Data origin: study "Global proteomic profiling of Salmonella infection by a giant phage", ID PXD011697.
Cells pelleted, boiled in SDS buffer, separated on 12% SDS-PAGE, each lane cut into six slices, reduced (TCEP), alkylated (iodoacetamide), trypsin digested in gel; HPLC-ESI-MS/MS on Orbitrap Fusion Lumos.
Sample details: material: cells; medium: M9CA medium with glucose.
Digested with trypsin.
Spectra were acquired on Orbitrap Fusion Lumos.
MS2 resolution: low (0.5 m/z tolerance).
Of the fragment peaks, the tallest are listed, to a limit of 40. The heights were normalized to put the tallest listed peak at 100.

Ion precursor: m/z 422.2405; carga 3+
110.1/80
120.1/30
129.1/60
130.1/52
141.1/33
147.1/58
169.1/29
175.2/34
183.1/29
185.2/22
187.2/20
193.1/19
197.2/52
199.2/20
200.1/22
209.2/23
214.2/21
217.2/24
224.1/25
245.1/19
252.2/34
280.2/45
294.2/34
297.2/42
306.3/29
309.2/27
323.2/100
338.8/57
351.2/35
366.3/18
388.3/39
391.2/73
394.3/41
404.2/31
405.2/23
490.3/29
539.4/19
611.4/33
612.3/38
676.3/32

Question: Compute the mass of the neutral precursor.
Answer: 1263.700 Da = 3 × (m/z − 1.00728).

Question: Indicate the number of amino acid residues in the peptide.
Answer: Residue count: 11.

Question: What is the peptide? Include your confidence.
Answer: PAQLEHVVPFK, 99%

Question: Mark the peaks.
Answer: 110.1 (Imm-H), 120.1 (Imm-F), 129.1 (y1-H2O), 141.1 (a2), 147.1 (y1), 169.1 (b2), 294.2 (y2), 297.2 (b3), 338.8 (b6(2+)), 366.3 (y9(3+)), 388.3 (b7(2+)), 391.2 (y3), 490.3 (y4), 539.4 (b5), 676.3 (b6)

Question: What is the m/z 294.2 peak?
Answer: m/z 294.2, ion y2, the last 2 residues (FK), charge 1+.